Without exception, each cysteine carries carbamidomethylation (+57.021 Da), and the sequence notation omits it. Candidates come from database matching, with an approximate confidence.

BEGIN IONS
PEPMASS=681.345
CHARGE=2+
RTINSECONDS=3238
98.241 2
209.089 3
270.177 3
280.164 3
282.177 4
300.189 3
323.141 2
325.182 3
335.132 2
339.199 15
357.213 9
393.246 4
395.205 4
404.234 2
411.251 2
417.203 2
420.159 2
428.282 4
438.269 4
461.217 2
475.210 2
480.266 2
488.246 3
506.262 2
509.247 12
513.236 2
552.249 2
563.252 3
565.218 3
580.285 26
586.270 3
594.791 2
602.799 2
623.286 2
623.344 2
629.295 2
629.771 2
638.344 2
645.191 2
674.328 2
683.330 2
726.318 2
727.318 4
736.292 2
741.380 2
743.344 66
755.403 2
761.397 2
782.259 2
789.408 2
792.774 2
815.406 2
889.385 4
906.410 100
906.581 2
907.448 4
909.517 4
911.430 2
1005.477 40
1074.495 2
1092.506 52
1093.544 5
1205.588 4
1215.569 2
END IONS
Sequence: GVISVYYANYGR
Estimated probability: 99%
Calculated monoisotopic mass: 1360.6776 Da
Backbone bonds with an ion: 8 of 11
Precursor neutral mass: 1360.675 Da
Fragment matches:
270.177  b3
300.189  int(VIS)
335.132  int(NYG)
339.199  b4-H2O
357.213  b4
395.205  y3
438.269  b5-H2O
509.247  y4
513.236  int(SVYY)
563.252  y5-NH3
580.285  y5
594.791  y10-NH3++
726.318  y6-NH3
743.344  y6
889.385  y7-NH3
906.410  y7
1005.477  y8
1074.495  y9-H2O
1092.506  y9
1205.588  y10

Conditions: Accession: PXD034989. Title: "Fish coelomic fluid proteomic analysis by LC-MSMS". The enzyme used for digestion was trypsin. Acquired on timsTOF Pro.